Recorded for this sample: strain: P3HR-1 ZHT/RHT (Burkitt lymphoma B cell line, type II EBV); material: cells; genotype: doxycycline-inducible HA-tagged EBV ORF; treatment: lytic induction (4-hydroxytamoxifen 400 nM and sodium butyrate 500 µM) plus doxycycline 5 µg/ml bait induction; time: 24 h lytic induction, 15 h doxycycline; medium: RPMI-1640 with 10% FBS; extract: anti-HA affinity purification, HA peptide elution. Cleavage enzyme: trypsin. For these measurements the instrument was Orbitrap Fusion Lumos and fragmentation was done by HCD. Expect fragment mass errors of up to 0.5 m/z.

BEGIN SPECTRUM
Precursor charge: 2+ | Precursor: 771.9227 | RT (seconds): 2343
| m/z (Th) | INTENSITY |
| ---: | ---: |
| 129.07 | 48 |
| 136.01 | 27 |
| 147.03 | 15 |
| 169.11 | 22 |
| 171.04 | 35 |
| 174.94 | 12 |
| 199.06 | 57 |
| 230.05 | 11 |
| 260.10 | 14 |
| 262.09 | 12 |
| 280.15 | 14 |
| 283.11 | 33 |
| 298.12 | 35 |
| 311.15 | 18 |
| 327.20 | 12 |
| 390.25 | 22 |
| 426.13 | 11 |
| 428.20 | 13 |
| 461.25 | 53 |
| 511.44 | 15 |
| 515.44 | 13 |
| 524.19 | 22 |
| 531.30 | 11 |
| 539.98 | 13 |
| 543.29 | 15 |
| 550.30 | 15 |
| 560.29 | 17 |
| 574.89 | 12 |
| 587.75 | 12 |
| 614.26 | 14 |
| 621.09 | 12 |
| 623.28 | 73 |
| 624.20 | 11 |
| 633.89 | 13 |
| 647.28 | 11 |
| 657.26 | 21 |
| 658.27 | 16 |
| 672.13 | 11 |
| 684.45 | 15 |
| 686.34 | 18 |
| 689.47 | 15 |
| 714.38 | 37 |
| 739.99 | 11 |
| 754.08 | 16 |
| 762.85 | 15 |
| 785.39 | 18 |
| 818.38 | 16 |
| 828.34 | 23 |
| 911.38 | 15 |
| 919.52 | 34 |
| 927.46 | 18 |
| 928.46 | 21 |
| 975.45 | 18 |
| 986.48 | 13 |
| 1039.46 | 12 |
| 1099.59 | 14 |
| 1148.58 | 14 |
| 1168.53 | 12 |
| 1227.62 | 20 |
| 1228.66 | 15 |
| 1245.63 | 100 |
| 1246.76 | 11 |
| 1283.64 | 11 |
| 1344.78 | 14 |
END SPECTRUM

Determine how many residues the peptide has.
14 residues long.

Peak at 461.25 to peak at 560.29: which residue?
A residue mass of 99.07, that of valine (V), matches the observed gap of 99.04.

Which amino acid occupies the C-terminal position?
Lysine (K).

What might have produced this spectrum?
TPVPTKTEEVSNLK, probability 99%

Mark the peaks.
y(1) = 147.03, y(2) = 260.10, y(4) = 461.25, y(5) = 560.29, y(6) = 689.47, y(7) = 818.38, y(8) = 919.52, y(9)++ = 524.19, y(10) = 1148.58, y(10)++ = 574.89, y(11) = 1245.63, y(11)++ = 623.28, y(12) = 1344.78, b(2) = 199.06, b(3) = 298.12, b(12) = 1283.64, y(1)-H2O = 129.07, y(5)-NH3 = 543.29, y(11)-H2O = 1227.62, b(3)-H2O = 280.15, a(2) = 171.04, parent-H2O++ = 762.85, y(11)-H2O 13C = 1228.66, y(11) 13C = 1246.76

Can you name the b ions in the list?
b2, b3 and b12.

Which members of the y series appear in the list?
y1, y2, y4, y5, y6, y7, y8, y9, y10, y11 and y12.

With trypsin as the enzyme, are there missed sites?
1 (after K6).

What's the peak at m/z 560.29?
The annotation at m/z 560.29 is y(5), which stands for the last 5 residues (VSNLK), charge 1+.